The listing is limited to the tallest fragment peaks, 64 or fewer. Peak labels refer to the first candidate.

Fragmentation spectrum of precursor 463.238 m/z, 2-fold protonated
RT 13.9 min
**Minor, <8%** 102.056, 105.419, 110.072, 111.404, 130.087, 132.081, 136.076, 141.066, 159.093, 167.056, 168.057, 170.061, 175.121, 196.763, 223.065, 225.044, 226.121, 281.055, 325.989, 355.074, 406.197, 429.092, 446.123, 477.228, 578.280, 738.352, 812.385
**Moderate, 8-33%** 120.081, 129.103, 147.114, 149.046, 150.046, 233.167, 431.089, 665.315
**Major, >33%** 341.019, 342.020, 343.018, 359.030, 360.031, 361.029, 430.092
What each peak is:
147.11,y1 +K
406.20,y4 +SGD
578.28,y6 +TA
665.32,y7 +S
812.39,y8 +F
129.10,y1-H2O
130.09,y1-NH3
233.17,a2
120.08,imm. F
Putative peptide: LFSTASGDK 0.90
Mods: none
Elemental formula: C40H64N10O15
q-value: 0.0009
Protein match: Mitochondrial ATPase complex subunit ATP10 (ATP10, P18496)
Residues: 145-153
Species: Saccharomyces cerevisiae
Residues whose order the peaks leave open: T4-A5, S6-D8

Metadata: The biological source of the sample is Saccharomyces cerevisiae. Experimental condition: material: mitochondria; genotype: fmp40 deletion; method: Orbitrap Exploris 480, DDA positive mode. Enzyme: trypsin. Fragmentation used: HCD.